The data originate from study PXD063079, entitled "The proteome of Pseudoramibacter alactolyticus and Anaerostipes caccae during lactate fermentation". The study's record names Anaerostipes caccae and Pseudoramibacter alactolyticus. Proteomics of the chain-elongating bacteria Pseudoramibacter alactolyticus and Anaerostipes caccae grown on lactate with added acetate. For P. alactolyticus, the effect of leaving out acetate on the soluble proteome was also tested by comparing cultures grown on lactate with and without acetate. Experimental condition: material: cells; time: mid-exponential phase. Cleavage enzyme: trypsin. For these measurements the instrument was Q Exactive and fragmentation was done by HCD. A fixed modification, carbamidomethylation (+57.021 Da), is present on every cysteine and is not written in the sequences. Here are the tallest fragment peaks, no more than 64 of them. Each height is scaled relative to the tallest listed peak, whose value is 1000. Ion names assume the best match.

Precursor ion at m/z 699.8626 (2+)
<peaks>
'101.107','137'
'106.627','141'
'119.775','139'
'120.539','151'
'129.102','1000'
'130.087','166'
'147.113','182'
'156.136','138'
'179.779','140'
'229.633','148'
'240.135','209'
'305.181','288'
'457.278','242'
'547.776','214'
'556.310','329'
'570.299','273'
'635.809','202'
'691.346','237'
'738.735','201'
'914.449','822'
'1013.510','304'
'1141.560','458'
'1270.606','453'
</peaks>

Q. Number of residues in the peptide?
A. 14 residues in total.

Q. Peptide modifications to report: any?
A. None to report.

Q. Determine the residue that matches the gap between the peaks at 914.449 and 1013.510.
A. The match is valine (V): gap 99.061, residue mass 99.068.

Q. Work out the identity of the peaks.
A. 147.113 -> y_1, 305.181 -> y_3, 570.299 -> y_6, 914.449 -> y_9, 1013.510 -> y_10, 1141.560 -> y_12, 1270.606 -> y_13, 635.809 -> y_13^2, 556.310 -> b_6, 547.776 -> b_11^2, 129.102 -> y_1-H2O, 130.087 -> y_1-NH3, 240.135 -> b_2-H2O, 101.107 -> a_1, 691.346 -> prec-NH3^2

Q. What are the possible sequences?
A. KEGAVAICHGATGK (prob. 99%)

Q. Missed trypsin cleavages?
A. Yes; the enzyme missed 1, after K1.

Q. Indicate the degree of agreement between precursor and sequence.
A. The calculated m/z comes out at 699.8615, for an error of +1.5 ppm.

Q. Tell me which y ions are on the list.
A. y1, y3, y6, y9, y10, y12 and y13.